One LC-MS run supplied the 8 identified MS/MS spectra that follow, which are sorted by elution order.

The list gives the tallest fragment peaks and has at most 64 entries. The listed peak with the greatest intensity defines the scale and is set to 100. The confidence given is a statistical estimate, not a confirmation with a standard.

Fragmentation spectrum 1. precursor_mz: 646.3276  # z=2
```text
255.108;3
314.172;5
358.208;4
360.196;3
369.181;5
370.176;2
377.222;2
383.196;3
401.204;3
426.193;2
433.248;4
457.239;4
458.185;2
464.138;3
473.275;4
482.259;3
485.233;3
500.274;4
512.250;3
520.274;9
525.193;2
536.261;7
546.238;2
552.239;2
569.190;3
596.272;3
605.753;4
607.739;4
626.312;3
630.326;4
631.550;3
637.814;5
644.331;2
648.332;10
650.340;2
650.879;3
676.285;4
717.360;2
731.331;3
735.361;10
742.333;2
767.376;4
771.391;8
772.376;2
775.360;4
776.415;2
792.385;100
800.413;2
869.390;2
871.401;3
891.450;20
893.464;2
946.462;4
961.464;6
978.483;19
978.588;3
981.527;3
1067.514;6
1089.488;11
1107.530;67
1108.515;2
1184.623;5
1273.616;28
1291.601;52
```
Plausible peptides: {"AIESVGSQSGQTK": "99%"}
Ions assigned: [(314.172, "b3"), (358.208, "y3-H2O"), (383.196, "b4-H2O"), (401.204, "b4"), (433.248, "y4"), (482.259, "b5-H2O"), (500.274, "b5"), (520.274, "y5"), (626.312, "b7-H2O"), (630.326, "y6-H2O"), (637.814, "precursor-NH3 2+"), (644.331, "b7"), (648.332, "y6"), (717.360, "y7-H2O"), (735.361, "y7"), (772.376, "b8"), (775.360, "y8-NH3"), (792.385, "y8"), (891.450, "y9"), (961.464, "y10-NH3"), (978.483, "y10"), (1107.530, "y11")]

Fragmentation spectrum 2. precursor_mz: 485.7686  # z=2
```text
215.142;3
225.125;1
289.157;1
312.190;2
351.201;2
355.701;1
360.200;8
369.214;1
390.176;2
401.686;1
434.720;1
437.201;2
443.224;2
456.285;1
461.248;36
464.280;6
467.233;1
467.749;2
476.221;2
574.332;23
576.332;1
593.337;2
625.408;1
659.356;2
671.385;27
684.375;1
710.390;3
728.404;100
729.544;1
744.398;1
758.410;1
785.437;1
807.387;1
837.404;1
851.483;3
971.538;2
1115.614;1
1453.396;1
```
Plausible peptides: {"EIGPITANR": "99%"}
Ions assigned: [(215.142, "a2"), (225.125, "b2-H2O"), (312.190, "internal-PIT"), (355.701, "y7-H2O 2+"), (360.200, "y3"), (369.214, "internal-GPIT"), (461.248, "y4"), (574.332, "y5"), (671.385, "y6"), (710.390, "y7-H2O"), (728.404, "y7")]

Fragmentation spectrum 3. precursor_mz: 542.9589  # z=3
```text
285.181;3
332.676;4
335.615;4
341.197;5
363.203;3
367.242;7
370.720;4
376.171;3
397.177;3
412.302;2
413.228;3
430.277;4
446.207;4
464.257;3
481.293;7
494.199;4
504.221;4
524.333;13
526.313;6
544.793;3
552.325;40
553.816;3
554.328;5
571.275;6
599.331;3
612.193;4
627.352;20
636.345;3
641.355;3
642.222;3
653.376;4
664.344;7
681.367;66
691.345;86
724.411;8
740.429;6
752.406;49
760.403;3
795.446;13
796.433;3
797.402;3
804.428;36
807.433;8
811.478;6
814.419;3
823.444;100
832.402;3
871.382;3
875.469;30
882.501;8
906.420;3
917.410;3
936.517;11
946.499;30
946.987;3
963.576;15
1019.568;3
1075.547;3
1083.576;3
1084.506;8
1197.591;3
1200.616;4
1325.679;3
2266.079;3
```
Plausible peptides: {"RPINAEAAIM(+15.99)NPVSK": "99%"}
Ions assigned: [(332.676, "b6-NH3 2+"), (367.242, "b3"), (446.207, "internal-AIM(+15.99)N"), (464.257, "b4-NH3"), (481.293, "b4"), (524.333, "a5"), (552.325, "b5"), (653.376, "a6"), (664.344, "b6-NH3"), (681.367, "b6"), (691.345, "y6"), (724.411, "a7"), (740.429, "y7-CH4SO"), (752.406, "b7"), (795.446, "a8"), (804.428, "y7"), (823.444, "b8"), (875.469, "y8"), (882.501, "y9-CH4SO"), (936.517, "b9"), (946.499, "y9"), (1019.568, "b10-CH4SO"), (1075.547, "y10"), (1083.576, "b10"), (1197.591, "b11")]

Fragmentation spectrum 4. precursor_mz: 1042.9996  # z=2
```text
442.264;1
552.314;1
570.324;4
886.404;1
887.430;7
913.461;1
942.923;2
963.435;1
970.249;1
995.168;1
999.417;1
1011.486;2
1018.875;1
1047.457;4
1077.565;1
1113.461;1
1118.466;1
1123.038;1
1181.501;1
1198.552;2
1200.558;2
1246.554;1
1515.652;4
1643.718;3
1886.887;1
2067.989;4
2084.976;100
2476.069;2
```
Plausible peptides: {"TVLQQPDGGAAC(+57.02)PPLM(+15.99)EER": "90%"}
Ions assigned: [(442.264, "b4"), (552.314, "b5-H2O"), (570.324, "b5"), (887.430, "y7"), (942.923, "y17 2+"), (1047.457, "y8"), (1198.552, "b12"), (1246.554, "y11"), (1515.652, "y14"), (1643.718, "y15"), (2084.976, "precursor")]

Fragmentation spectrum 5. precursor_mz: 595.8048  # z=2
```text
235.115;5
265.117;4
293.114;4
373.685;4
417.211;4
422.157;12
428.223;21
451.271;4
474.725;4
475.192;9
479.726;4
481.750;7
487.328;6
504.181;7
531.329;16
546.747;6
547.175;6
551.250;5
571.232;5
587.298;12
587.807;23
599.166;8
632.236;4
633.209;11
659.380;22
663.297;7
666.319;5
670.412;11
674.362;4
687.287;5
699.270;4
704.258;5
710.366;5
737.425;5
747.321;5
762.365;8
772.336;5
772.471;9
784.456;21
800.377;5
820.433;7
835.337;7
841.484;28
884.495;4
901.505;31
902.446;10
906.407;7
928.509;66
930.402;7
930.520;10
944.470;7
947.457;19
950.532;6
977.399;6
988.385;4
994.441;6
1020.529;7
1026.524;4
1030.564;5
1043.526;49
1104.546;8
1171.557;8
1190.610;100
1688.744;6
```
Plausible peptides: {"FDSGNEALLPK": "99%"}
Ions assigned: [(504.181, "b5-NH3"), (587.298, "precursor-NH3 2+"), (632.236, "b6-H2O"), (633.209, "b6-NH3"), (670.412, "y6"), (704.258, "b7-NH3"), (784.456, "y7"), (841.484, "y8"), (928.509, "y9"), (930.402, "b9-NH3"), (947.457, "b9"), (1026.524, "y10-NH3"), (1043.526, "y10"), (1190.610, "precursor")]

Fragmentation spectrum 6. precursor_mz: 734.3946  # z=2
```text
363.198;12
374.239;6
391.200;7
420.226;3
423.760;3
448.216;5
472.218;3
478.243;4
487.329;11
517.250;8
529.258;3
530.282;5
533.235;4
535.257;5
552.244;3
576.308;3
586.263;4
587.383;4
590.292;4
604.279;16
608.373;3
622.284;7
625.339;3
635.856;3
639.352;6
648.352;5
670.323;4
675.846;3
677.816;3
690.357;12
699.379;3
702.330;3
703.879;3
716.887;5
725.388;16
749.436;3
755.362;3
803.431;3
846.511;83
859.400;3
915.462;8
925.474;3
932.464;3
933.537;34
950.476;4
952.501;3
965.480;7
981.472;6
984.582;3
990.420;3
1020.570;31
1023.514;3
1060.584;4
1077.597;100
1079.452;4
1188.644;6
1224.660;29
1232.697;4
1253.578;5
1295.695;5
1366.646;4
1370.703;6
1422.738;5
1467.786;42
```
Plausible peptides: {"ATAFGSSPYVIVQK": "99%"}
Ions assigned: [(374.239, "y3"), (391.200, "b4"), (420.226, "a5"), (423.760, "y7 2+"), (448.216, "b5"), (487.329, "y4"), (517.250, "b6-H2O"), (535.257, "b6"), (604.279, "b7-H2O"), (622.284, "b7"), (639.352, "y12-H2O 2+"), (648.352, "y12 2+"), (690.357, "y13-NH3 2+"), (725.388, "precursor-H2O 2+"), (846.511, "y7"), (933.537, "y8"), (981.472, "b10"), (1020.570, "y9"), (1060.584, "y10-NH3"), (1077.597, "y10"), (1224.660, "y11"), (1295.695, "y12"), (1467.786, "precursor")]

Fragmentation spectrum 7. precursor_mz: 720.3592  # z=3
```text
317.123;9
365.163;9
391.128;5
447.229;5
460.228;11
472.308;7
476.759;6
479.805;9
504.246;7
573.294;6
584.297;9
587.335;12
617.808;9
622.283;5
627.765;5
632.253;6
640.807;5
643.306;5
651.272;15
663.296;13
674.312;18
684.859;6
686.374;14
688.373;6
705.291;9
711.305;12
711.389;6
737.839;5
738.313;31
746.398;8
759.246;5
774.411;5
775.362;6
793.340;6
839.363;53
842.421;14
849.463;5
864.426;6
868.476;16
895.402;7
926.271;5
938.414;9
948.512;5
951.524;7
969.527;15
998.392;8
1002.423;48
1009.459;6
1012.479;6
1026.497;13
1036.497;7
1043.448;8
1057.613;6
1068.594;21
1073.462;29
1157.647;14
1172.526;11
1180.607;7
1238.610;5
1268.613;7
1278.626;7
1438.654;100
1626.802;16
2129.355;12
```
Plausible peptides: {"LIDSSAVLSTVAYTSM(+15.99)QDGGK": "90%"}
Ions assigned: [(391.128, "internal-M(+15.99)QD"), (504.246, "y5"), (651.272, "y6"), (674.312, "y7-CH4SO"), (686.374, "b7"), (738.313, "y7"), (775.362, "y8-CH4SO"), (839.363, "y8"), (868.476, "b9-H2O"), (969.527, "b10-H2O"), (1002.423, "y9"), (1009.459, "y10-CH4SO"), (1068.594, "b11-H2O"), (1073.462, "y10"), (1157.647, "b12"), (1172.526, "y11")]

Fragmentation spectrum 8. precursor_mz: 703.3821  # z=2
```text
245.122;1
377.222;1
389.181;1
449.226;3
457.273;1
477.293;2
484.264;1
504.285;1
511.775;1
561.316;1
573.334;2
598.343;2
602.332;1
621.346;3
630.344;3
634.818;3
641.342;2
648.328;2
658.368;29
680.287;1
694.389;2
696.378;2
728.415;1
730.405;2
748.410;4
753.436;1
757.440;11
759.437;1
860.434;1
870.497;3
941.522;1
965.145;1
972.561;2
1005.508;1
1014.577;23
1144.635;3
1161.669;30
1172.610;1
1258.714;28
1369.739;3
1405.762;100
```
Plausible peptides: {"FPFGSLVPLWSR": "99%"}
Ions assigned: [(245.122, "y2-NH3"), (449.226, "b4"), (561.316, "y4"), (621.346, "y11-NH3 2+"), (641.342, "y5-NH3"), (658.368, "y5"), (694.389, "precursor-H2O 2+"), (730.405, "b7-H2O"), (748.410, "b7"), (757.440, "y6"), (1014.577, "y9"), (1144.635, "b10"), (1161.669, "y10"), (1258.714, "y11")]

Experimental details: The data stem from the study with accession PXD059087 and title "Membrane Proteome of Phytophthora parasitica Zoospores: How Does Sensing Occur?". Organism of origin: Phytophthora nicotianae. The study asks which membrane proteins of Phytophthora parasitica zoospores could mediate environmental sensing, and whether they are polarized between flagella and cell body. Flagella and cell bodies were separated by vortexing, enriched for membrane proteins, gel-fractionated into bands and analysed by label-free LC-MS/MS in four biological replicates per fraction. Recorded for this sample: material: zoospore cell body membrane fraction; time: zoospore stage; medium: V8 liquid medium, then 2% water agar for 7 days, zoospores released in water; extract: membrane-enriched (Mem-PER), SDS-PAGE gel band in-gel tryptic digest. Digestion protease: trypsin. Instrument | timsTOF Pro.